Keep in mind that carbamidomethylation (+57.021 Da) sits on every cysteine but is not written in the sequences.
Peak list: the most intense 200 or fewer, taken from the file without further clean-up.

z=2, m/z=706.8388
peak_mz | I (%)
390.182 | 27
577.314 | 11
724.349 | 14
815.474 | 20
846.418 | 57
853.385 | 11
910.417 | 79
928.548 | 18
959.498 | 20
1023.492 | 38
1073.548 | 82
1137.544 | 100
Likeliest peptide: FQNLGEM[Oxidation]MTLGR
Chance of being right: 0.90
Lower-ranked matches: FQNLGEMM[Oxidation]TLGR (prob. 0.05)
Too few site-determining ions to place the modification firmly.
Formula: C59H97N17O19S2; Cleavages seen: 6 of 11; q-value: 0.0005; Precursor neutral mass: 1411.663 Da; Stretches of unproven order: F1-Q2, M8-R12
Peak assignments under the best match: y10+ (1137.544), y10-CH4SO+ (1073.548), y8+ (910.417), y8-CH4SO+ (846.418), y9+ (1023.492), b3+ (390.182), y9-CH4SO+ (959.498), y6+ (724.349), y7+ (853.385), y5+ (577.314)

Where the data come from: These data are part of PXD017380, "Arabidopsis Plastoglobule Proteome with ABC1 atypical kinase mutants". Sample: Arabidopsis thaliana. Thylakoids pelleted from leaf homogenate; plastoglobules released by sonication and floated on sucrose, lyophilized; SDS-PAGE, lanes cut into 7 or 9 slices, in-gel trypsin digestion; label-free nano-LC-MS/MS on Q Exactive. Conditions of this sample: strain: Col-0; time: 2.5 weeks growth; medium: soil, 16 hour photoperiod. The proteins were cleaved with trypsin. The experiment used Q Exactive as its mass spectrometer.